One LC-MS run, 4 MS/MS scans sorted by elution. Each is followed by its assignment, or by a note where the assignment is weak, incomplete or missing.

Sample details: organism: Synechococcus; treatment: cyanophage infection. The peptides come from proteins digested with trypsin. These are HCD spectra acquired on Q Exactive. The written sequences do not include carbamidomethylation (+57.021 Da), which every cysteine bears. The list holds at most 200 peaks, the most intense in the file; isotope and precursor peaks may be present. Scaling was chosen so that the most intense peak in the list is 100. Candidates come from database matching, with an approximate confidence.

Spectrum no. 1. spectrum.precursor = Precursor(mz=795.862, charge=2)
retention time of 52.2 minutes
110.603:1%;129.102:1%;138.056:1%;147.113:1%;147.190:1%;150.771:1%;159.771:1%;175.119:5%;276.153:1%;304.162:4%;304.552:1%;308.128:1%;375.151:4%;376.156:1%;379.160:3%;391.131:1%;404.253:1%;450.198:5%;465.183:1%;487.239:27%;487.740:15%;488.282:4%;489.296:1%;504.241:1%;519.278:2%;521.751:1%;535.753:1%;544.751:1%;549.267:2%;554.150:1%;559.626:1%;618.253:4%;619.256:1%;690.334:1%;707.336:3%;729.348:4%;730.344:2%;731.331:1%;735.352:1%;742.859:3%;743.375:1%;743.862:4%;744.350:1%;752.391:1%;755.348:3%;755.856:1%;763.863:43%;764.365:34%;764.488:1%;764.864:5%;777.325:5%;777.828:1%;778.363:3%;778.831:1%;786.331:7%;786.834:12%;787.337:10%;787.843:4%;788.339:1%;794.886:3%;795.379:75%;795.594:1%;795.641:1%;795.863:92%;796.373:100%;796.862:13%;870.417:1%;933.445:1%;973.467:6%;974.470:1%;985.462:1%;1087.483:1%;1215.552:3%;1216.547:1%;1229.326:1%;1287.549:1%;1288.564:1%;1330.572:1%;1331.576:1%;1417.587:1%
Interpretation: unknown
Measured neutral mass: 1589.709 Da

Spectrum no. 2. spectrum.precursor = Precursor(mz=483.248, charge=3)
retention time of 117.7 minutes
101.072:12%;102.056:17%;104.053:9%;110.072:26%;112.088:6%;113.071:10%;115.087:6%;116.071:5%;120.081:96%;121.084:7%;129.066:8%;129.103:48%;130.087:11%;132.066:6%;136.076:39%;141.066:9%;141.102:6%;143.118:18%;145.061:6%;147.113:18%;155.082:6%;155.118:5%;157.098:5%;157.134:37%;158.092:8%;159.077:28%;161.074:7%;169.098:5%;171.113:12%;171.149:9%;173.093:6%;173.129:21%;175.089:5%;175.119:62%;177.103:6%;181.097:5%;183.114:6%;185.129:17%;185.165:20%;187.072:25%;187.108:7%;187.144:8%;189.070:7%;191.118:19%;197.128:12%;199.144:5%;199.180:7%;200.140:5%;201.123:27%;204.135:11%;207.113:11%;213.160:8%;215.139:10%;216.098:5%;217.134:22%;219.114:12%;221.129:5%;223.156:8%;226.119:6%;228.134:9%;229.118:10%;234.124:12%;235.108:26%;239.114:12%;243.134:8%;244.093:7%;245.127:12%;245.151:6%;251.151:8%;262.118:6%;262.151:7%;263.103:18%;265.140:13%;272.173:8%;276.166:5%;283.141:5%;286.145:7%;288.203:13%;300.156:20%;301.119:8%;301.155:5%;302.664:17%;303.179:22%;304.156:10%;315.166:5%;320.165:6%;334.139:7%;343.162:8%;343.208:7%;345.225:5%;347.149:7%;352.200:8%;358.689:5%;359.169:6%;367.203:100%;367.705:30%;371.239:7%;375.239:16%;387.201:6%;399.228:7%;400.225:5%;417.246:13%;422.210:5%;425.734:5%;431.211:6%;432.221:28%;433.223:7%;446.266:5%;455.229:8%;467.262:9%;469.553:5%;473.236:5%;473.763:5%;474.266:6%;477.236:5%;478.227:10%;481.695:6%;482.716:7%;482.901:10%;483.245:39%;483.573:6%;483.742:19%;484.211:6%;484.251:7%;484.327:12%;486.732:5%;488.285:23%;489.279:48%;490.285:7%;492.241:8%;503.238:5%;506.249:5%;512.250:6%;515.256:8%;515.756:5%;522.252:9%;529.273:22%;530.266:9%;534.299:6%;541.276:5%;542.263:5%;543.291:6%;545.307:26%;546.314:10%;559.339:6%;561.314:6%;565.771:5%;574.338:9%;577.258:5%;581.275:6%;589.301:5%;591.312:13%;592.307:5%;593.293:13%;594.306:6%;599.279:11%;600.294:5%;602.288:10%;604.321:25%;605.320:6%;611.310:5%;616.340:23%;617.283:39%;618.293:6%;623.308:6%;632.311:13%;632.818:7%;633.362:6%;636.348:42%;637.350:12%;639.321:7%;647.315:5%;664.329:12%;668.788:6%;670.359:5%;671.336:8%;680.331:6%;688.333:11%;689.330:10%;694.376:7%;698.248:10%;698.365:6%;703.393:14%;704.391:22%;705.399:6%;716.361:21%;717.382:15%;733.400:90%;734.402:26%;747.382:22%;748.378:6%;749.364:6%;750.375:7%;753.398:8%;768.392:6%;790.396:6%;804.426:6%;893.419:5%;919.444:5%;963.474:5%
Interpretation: DALVQDSTALEQR with an M+2 precursor
Estimated probability: 90%
Bond coverage: 11 of 12; Measured neutral mass: 1446.722 Da (M+2 peak); Residues the ladder does not order: D1-A2
Identified fragments: 175.119 is y1, 303.179 is y2, 432.221 is y3, 545.307 is y4, 616.340 is y5, 717.382 is y6, 804.426 is y7, 919.444 is y8, 187.072 is b2, 300.156 is b3, 399.228 is b4, 158.092 is y1-NH3, 515.256 is y9-H2O²⁺, 159.077 is a2, 101.072 is immonium Q, 102.056 is immonium E, 112.088 is immonium R-NH3, 433.223 is y3 13C, 515.756 is y9-H2O²⁺ 13C, 546.314 is y4 13C

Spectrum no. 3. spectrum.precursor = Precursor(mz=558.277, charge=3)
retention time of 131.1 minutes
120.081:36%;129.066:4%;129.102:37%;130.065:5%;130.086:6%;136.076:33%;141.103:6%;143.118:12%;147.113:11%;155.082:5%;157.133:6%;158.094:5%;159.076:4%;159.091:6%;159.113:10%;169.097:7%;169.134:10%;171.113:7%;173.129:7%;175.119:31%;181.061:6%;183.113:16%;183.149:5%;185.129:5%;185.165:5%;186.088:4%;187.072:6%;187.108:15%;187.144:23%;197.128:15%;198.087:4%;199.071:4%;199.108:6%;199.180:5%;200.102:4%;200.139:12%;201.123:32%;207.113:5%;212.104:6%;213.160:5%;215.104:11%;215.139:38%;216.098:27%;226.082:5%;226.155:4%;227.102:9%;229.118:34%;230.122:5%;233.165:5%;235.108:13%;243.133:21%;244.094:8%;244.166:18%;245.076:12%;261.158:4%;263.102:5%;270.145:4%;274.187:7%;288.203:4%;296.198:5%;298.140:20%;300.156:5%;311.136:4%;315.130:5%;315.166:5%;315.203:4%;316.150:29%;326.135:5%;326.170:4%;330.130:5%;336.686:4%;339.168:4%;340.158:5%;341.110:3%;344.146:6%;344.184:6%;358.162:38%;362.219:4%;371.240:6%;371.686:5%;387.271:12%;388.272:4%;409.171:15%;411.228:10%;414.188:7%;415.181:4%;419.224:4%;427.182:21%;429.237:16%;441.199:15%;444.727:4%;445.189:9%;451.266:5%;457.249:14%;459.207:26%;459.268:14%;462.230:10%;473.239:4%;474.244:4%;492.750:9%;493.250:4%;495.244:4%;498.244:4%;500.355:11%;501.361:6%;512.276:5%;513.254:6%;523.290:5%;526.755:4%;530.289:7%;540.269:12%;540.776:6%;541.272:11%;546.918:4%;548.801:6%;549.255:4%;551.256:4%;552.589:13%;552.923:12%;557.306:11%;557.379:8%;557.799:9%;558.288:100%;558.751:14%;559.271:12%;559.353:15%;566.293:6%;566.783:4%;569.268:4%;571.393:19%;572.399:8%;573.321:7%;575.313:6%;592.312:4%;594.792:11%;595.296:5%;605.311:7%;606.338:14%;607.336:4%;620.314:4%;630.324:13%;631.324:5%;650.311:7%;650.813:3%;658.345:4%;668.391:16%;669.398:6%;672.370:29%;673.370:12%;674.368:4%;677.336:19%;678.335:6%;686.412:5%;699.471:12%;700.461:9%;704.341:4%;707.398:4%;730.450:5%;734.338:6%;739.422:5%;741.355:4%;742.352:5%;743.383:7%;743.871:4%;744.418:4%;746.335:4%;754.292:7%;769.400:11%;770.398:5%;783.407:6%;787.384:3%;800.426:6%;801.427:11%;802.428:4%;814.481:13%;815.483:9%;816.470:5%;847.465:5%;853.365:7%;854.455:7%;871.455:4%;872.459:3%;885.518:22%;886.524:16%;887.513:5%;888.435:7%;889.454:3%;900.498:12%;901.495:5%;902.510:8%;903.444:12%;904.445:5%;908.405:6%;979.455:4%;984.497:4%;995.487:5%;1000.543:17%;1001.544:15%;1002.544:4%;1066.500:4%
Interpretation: RSVNYGPEYFGINR with an M+1 precursor
Estimated probability: 65%
Could also be: another sequence or form, 35%
Measured neutral mass: 1671.809 Da (M+1 peak)
Identified fragments: 175.119 is y1, 459.268 is y4, 606.338 is y5, 769.400 is y6, 995.487 is y8, 498.244 is y8²⁺, 526.755 is y9²⁺, 457.249 is b4, 620.314 is b5, 677.336 is b6, 339.168 is b6²⁺, 903.444 is b8, 1066.500 is b9, 158.094 is y1-NH3, 120.081 is immonium F, 136.076 is immonium Y, 607.336 is y5 13C, 678.335 is b6 13C, 770.398 is y6 13C, 904.445 is b8 13C

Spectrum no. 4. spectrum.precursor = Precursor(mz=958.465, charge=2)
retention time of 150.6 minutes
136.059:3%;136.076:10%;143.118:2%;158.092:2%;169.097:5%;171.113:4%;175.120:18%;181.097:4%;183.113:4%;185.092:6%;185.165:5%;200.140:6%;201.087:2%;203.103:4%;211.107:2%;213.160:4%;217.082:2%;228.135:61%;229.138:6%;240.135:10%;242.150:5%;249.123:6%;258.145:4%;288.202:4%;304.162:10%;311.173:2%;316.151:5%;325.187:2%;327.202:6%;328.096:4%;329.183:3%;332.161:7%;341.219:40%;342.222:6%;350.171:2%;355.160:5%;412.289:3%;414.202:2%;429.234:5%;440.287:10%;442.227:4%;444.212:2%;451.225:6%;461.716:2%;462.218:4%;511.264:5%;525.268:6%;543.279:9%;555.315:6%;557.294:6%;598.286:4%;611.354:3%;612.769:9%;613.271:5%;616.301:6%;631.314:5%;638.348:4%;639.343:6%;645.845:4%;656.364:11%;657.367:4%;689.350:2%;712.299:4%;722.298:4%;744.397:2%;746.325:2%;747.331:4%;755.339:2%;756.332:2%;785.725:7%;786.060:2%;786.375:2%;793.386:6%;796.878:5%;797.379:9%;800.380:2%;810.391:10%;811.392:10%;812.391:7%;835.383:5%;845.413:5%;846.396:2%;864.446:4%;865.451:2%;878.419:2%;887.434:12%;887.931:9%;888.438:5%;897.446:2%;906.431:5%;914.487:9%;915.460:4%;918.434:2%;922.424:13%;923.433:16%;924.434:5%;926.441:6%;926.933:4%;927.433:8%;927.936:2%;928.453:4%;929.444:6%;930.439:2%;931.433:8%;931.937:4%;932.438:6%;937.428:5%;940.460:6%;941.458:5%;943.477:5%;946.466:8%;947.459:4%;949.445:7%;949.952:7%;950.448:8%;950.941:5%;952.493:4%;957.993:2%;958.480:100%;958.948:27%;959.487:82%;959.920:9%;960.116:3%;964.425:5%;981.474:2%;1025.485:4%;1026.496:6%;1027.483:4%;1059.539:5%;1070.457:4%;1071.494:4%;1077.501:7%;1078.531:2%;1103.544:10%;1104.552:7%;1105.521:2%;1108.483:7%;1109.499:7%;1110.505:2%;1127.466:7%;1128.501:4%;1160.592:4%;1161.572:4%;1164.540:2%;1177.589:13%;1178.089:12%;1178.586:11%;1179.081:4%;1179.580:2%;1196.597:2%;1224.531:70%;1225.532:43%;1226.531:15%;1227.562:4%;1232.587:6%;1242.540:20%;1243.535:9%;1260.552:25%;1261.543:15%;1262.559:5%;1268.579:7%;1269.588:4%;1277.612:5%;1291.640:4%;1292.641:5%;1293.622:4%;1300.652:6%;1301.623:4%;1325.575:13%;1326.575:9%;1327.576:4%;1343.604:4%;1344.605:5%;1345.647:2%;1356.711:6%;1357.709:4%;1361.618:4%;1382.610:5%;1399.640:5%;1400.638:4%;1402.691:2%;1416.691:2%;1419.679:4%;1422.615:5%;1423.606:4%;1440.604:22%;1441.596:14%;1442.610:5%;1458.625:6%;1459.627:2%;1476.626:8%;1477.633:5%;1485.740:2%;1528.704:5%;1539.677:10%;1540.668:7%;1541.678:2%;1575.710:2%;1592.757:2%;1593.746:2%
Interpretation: AAPEQQTLLELSDTN[Deamidated]ER
Estimated probability: 85%
Could also be: another sequence or form, 15%
Bond coverage: 9 of 16; Measured neutral mass: 1914.915 Da; Residues the ladder does not order: E4-Q6, T7-L8, S12-N15
Identified fragments: 175.120 is y1, 304.162 is y2, 722.298 is y6, 835.383 is y7, 964.425 is y8, 1077.501 is y9, 1291.640 is y11, 887.434 is y15²⁺, 240.135 is b3, 158.092 is y1-NH3, 878.419 is y15-H2O²⁺, 887.931 is y15²⁺ 13C, 888.438 is y15²⁺ 13C2, 1292.641 is y11 13C